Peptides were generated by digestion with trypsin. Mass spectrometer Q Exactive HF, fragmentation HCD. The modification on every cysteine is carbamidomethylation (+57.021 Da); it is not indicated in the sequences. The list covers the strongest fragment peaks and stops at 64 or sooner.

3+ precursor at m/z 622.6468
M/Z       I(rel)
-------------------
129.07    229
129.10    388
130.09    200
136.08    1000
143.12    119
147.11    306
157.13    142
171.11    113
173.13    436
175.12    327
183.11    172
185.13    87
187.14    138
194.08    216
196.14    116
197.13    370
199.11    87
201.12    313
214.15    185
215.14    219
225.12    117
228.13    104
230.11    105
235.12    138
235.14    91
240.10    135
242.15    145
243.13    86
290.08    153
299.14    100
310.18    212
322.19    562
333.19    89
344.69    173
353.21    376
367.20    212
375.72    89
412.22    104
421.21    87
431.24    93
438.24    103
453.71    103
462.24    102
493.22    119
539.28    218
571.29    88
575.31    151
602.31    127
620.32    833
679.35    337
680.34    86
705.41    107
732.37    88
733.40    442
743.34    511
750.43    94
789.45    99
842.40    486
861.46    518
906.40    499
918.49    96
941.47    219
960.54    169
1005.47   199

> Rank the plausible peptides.
LAHPSNLQVYGM(ox)TQYK (confidence 99%)

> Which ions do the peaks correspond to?
147.11 → y1
310.18 → y2
438.24 → y3
539.28 → y4
743.34 → y6
906.40 → y7
453.71 → y7++
1005.47 → y8
185.13 → b2
322.19 → b3
620.32 → b6
733.40 → b7
367.20 → b7++
861.46 → b8
431.24 → b8++
960.54 → b9
129.10 → y1-H2O
130.09 → y1-NH3
421.21 → y3-NH3
679.35 → y6-CH4SO
842.40 → y7-CH4SO
941.47 → y8-CH4SO
602.31 → b6-H2O
157.13 → a2
214.15 → internal-LQ-CO
228.13 → internal-NL
230.11 → internal-TQ
235.12 → internal-HP
242.15 → internal-LQ
299.14 → internal-PSN
412.22 → internal-PSNL
136.08 → imm Y

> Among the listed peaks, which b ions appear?
b2, b3, b6, b7, b8 and b9.

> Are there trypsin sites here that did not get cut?
No, none.

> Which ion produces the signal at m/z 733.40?
That peak, m/z 733.40, is b7: the first 7 residues (LAHPSNL), charge 1+.